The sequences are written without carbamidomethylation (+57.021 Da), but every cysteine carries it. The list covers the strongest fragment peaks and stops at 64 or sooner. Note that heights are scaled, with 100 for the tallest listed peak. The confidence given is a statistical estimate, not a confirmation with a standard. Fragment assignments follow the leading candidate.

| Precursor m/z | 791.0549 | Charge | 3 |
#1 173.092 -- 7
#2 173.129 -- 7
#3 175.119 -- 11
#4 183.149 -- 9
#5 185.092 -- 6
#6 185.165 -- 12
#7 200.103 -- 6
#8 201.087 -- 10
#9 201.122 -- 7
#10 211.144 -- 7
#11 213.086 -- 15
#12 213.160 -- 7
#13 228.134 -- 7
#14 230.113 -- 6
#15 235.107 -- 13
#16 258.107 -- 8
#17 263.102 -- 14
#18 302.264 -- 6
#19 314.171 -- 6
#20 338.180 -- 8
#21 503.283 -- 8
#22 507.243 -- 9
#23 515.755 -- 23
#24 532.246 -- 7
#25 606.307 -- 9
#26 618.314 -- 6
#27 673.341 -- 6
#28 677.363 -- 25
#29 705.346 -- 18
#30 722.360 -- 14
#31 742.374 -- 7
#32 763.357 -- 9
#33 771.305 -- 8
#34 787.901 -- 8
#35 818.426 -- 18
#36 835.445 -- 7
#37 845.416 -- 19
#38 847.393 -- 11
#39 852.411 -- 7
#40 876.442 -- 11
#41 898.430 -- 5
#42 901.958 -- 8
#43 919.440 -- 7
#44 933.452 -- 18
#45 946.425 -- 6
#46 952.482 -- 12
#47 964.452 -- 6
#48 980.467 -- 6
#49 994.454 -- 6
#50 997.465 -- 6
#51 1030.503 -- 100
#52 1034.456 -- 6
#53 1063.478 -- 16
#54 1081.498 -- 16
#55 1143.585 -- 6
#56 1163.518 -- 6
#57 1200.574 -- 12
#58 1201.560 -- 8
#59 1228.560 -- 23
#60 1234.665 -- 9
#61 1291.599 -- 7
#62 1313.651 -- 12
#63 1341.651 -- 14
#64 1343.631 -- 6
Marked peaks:
503.283 → y4
618.314 → y5
705.346 → y6
818.426 → y7
933.452 → y8
1030.503 → y9
515.755 → y9^2
1143.585 → y10
201.122 → b3^2
847.393 → b7
994.454 → b8
1081.498 → b9
1228.560 → b10
1341.651 → b11
507.243 → y9-NH3^2
1063.478 → b9-H2O
532.246 → b9-H2O^2
1200.574 → a10
1313.651 → a11
183.149 → internal LP-CO
185.092 → internal PD-CO
211.144 → internal LP
213.086 → internal PD
230.113 → internal TQ
235.107 → internal FS
Peptide call: MR(+14.02)VTQGCFSFLPDLSDDQIK (80%)
Precursor neutral mass: 2370.143 Da

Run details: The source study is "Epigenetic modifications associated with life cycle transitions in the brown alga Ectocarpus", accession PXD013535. Organism(s): Ectocarpus siliculosus. Conditions of this sample: strain: Ec32; material: histones from isolated nuclei; extract: acid-extracted histones, SDS-PAGE gel band, protease digest. Enzyme: trypsin. Which instrument and fragmentation? Q Exactive HF-X and HCD.